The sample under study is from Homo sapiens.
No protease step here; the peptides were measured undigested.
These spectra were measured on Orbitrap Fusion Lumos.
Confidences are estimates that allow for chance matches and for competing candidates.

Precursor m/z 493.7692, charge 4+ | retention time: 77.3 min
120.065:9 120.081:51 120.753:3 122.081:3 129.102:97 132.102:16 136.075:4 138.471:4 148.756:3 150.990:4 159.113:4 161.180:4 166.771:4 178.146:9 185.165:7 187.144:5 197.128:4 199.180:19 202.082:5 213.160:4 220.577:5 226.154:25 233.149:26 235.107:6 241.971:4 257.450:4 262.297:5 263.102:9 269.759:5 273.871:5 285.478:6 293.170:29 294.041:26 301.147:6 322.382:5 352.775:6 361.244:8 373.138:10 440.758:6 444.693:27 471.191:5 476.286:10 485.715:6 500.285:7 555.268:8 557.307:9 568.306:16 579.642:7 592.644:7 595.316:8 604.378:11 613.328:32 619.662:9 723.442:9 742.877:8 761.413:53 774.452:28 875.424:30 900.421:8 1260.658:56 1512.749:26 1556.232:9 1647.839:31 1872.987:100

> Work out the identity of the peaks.
y(1) +T = 120.07 | y(2) +L = 233.15 | y(3) +K = 361.24 | y(6) +KAY = 723.44 | y(9)++ +DFQ = 557.31 | y(10) +F = 1260.66 | y(14) = 1647.84 | y(15)+++ +K = 592.64 | y(16) +P = 1872.99 | b(2) +VP = 197.13 | b(6) = 613.33 | b(6)-H2O = 595.32 | internal-AYKL = 476.29 | F immonium = 120.08 | Y immonium = 136.08

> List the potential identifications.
{"VPKSNSVFDFQKAYKLT": "99%"}

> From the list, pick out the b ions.
b2 and b6.

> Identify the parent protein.
Deoxyribonuclease gamma (DNASE1L3, Q13609), residues 248 to 264.